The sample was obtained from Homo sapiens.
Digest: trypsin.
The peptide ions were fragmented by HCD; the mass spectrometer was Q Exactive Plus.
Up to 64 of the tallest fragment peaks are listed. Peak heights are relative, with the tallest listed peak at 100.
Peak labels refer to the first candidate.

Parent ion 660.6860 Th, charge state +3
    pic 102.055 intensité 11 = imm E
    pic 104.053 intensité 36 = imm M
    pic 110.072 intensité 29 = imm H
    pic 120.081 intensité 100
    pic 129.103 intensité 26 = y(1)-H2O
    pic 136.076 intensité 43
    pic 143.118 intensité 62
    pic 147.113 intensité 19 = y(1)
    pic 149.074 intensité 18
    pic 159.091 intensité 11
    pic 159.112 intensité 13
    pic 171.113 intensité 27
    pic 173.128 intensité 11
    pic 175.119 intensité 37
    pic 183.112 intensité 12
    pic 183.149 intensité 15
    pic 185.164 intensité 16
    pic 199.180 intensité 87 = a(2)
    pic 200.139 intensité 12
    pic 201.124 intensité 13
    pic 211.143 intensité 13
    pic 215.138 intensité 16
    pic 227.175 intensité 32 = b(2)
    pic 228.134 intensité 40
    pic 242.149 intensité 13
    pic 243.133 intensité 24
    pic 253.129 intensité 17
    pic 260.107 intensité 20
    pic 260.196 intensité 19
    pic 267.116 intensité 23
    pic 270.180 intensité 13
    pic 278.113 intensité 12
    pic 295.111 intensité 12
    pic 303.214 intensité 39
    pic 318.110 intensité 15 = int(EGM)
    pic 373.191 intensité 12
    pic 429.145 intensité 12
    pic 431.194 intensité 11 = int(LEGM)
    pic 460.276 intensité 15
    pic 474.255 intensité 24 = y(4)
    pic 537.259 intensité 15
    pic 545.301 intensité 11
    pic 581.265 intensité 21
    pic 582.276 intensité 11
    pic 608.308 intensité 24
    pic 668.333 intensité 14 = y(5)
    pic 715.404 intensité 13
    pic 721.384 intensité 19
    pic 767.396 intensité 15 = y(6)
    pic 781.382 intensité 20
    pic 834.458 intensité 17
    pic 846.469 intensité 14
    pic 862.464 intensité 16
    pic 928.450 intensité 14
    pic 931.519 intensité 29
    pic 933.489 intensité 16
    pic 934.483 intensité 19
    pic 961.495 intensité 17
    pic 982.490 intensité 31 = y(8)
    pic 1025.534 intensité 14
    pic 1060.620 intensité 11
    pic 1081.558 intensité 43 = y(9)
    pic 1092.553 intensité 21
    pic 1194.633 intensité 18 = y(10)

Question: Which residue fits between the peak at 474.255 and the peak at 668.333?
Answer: The spacing comes out at 194.078. That corresponds to histidine (H) with carbamidomethylation, residue mass 194.080.

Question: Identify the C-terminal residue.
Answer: K (lysine).

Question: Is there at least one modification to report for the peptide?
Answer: Yes. The peptide carries the following: carbamidomethylation on H13.

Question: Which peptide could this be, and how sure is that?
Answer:
1. LLEGMELIVSQVH[+57.0215]PETK [0.90]

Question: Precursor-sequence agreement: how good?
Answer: By calculation the m/z is 660.6872, which means an error of -1.8 ppm.

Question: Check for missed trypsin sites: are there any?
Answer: Missed sites: 0.

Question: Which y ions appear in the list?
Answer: y1, y4, y5, y6, y8, y9 and y10.

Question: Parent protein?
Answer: Prolactin (PRL, P01236), residues 154 to 170.